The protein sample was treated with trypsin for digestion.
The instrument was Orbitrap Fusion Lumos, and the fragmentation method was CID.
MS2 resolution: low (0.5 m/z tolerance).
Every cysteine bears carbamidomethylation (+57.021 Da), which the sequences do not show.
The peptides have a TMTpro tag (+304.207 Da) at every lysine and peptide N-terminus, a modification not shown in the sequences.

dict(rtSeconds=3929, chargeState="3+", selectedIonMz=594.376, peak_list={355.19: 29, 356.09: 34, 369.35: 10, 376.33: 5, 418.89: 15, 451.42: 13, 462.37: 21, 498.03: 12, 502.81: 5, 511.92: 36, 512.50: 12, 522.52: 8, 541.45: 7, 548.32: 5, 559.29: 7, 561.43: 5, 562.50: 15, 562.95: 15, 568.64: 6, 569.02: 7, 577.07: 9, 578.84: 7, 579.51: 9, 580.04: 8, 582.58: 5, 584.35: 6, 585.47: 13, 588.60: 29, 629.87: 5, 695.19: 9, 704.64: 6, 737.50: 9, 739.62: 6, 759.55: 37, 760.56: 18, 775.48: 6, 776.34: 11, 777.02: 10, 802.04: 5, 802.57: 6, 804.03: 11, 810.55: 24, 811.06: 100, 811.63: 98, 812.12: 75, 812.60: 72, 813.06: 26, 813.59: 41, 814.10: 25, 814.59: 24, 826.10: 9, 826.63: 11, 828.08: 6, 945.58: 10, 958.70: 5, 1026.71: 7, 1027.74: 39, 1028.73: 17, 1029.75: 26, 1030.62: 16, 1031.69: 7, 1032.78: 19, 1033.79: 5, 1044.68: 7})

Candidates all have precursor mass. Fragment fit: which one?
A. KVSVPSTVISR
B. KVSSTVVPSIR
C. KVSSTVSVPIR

The answer is A.

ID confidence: probable, 95%
Fragment ions: y7 759.55, b4^2 511.92, precursor-H2O^3 588.60, b3^2 462.37, b2^2 418.89, b10^2 804.03, b1^2 369.35, y9 945.58, b1 737.50, y10 1044.68